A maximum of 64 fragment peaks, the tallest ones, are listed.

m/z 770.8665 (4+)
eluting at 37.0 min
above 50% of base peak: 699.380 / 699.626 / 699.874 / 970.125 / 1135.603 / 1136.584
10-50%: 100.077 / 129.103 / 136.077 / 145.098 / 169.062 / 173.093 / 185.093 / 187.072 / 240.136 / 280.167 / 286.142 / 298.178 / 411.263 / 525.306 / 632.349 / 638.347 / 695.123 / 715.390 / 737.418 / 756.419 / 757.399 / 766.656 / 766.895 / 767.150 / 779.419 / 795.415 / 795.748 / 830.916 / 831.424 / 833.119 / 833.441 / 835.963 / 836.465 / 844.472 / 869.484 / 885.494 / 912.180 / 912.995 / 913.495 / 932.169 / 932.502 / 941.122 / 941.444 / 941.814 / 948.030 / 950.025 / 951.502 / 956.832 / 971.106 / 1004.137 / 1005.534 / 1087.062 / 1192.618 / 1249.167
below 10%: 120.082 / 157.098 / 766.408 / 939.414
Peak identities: 638.35 [y5], 737.42 [y6], 766.90 [y12^2+], 830.92 [y13^2+], 941.12 [y24^3+], 970.13 [y25^3+], 173.09 [b2], 129.10 [y1-18], 145.10 [a2], 120.08 [immonium F], 136.08 [immonium Y], 831.42 [y13^2+ iso1]
Proposed peptide: ATSGNNRLGGDDFDQRVMDYMVSEFKK (60%); or something unlisted (40%)
Measured neutral mass: 3079.437 Da

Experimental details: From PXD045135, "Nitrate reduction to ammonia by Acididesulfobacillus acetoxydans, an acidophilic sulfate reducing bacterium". The sample material stems from Acididesulfobacillus acetoxydans. Sample details: strain: DSM 29876; material: cells; medium: anoxic basal medium with glycerol and yeast extract; time: mid-exponential phase; treatment: sulfate as electron acceptor (20 mM sulfate). Digest: trypsin. The fragmentation method was HCD, and the measurements were made on Orbitrap Exploris 480.